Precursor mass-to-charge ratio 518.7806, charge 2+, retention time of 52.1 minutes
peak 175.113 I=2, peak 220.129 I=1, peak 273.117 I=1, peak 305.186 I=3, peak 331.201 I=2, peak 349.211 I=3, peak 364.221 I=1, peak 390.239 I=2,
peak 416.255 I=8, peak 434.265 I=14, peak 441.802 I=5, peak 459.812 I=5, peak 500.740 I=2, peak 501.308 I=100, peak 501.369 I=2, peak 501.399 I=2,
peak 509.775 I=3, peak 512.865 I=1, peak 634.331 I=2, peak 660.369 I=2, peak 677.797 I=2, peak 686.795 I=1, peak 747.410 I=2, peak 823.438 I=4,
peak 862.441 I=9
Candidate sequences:
- GRYGSIIDR 90%
PTMs: none
Formula: C44H73N15O14
Monoisotopic mass: 1035.5461 Da
Precursor mass error: +0.5 ppm
Bonds covered: 5 of 8
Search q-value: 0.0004
Protein: RNA-binding protein 5 (RBM5, P52756)
Species: Homo sapiens
Residues the ladder does not order: G1-R2, G4-I6
Interpreted peaks:
ion	m/z
y6	660.369
y7	823.438
b6	634.331
b7	747.410
b8	862.441
y2-NH3	273.117
prec-H2O^2+	509.775

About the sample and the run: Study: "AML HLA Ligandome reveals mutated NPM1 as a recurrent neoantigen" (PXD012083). Biological source: Homo sapiens. Cell lysis, HLA class I capture with W6/32 or HLA-DR capture with L243 on Protein A Sepharose, acetic acid elution, MWCO filtration, C18 StageTip desalting; nanoLC-MS/MS on in-house C18 columns, Orbitrap Elite (patients) or Fusion Lumos (cell lines). Sample details: material: peripheral blood mononuclear cells; clinical group: acute myeloid leukemia; extract: HLA-bound peptides (immunoprecipitation). These are peptides measured without any protease digest. The spectra were recorded with CID fragmentation.